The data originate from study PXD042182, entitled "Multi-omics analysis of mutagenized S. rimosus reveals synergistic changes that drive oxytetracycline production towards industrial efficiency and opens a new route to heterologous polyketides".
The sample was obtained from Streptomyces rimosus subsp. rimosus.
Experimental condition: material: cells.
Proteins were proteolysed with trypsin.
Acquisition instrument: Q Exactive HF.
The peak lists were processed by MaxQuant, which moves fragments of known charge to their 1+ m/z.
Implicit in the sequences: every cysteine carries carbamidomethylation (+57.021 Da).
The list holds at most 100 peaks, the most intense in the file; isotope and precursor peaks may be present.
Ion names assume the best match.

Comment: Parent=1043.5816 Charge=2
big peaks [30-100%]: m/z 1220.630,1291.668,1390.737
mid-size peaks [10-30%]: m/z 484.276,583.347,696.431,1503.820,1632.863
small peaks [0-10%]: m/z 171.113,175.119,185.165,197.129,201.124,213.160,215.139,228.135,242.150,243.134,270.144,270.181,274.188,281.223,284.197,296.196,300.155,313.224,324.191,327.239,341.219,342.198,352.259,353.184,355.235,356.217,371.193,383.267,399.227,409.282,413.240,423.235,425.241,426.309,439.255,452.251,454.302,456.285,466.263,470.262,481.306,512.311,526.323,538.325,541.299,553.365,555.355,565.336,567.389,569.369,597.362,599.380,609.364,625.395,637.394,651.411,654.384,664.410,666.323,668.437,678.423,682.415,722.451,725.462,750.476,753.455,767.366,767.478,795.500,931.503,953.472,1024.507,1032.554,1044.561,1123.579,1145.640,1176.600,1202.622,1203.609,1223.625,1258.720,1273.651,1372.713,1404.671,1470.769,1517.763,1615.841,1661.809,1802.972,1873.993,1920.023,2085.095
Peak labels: 175.119 y1 +R, 423.235 y3 +FT, 666.323 y5 +NE, 767.366 y6 +T, 953.472 y8 +SV, 1024.507 y9 +A, 1123.579 y10 +V, 1220.630 y11 +P, 1291.668 y12 +A, 1390.737 y13 +V, 1503.820 y14 +L, 1632.863 y15 +E, 1802.972 y17 +GL, 1873.993 y18 +A, 213.160 b2 +VL, 284.197 b3 +A, 341.219 b4 +G, 454.302 b5 +L, 583.347 b6 +E, 696.431 b7 +L, 795.500 b8 +V, 1202.622 y11-H2O, 1203.609 y11-NH3, 1273.651 y12-H2O, 1615.841 y15-NH3, 565.336 b6-H2O, 678.423 b7-H2O, 185.165 a2, 313.224 a4, 426.309 a5, 555.355 a6, 668.437 a7, 171.113 int GL, 197.129 int PV, 201.124 int VT, 215.139 int LE-CO, 242.150 int LAG, 243.134 int LE, 300.155 int GLE, 355.235 int LAGL, 356.217 int LEL, 371.193 int AGLE, 413.240 int GLEL
Best hit: VLAGLELVAPVASVTNEFTR (prob. 99%)
PTMs: none
Elemental formula: C94H156N24O29
Calculated mass: 2085.1470 Da
Explained intensity: 76%
Cleavages seen: 15 of 19
Protein match: D-lactate dehydrogenase (cytochrome) (SRIMR7_04535, A0ABY3YUR1)
Protein's organism: Streptomyces rimosus
Neutral mass: 2085.149 Da
Order taken from the database: V1-L2, S13-V14, N16-E17, F18-T19